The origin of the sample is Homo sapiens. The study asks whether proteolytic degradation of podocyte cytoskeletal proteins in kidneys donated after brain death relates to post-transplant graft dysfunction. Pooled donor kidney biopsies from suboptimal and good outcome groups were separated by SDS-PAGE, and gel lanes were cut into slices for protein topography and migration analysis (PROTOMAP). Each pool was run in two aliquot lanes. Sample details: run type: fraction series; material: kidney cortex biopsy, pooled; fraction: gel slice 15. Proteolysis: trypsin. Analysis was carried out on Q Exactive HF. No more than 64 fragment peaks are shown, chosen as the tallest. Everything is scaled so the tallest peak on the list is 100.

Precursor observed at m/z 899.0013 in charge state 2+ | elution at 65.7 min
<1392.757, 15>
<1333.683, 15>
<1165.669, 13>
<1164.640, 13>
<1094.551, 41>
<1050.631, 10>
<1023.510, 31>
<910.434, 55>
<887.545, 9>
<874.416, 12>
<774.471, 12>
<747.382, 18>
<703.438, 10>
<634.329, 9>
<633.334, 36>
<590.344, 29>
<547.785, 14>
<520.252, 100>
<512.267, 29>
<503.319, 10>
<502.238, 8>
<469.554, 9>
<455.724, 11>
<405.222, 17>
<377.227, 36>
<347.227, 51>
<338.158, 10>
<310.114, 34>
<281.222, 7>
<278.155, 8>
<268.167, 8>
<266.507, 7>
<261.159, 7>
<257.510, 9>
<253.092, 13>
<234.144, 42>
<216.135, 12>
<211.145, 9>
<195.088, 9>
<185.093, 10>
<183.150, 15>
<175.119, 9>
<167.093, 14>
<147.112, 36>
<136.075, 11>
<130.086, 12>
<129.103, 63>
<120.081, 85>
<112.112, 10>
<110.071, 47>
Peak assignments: 147.112 is y1, 234.144 is y2, 347.227 is y3, 503.319 is y5, 590.344 is y6, 703.438 is y7, 774.471 is y8, 887.545 is y9, 1050.631 is y10, 1164.640 is y11, 1392.757 is y13, 211.145 is b2, 268.167 is b3, 405.222 is b4, 520.252 is b5, 633.334 is b6, 747.382 is b7, 910.434 is b8, 455.724 is b8++, 1023.510 is b9, 512.267 is b9++, 1094.551 is b10, 547.785 is b10++, 129.103 is y1-H2O, 130.086 is y1-NH3, 216.135 is y2-H2O, 502.238 is b5-H2O, 1333.683 is b13-H2O, 112.112 is a1, 183.150 is a2, 377.227 is a4, 167.093 is int. GH-CO, 195.088 is int. GH, 253.092 is int. HD, 310.114 is int. GHD, 110.071 is immonium H, 136.075 is immonium Y
Peptide: [+26.0157]-LAGHDINYLALSGVLSK (prob. 85%)
Modified residues: an acetaldehyde adduct on the N-terminus | Mass error: +2.7 ppm | Intensity explained: 82% | Source protein: Alpha-methylacyl-CoA racemase (AMACR, Q9UHK6) | Species: Homo sapiens | Precursor neutral mass: 1795.988 Da | Order not fixed by the main ion series: L1-A2, G13-V14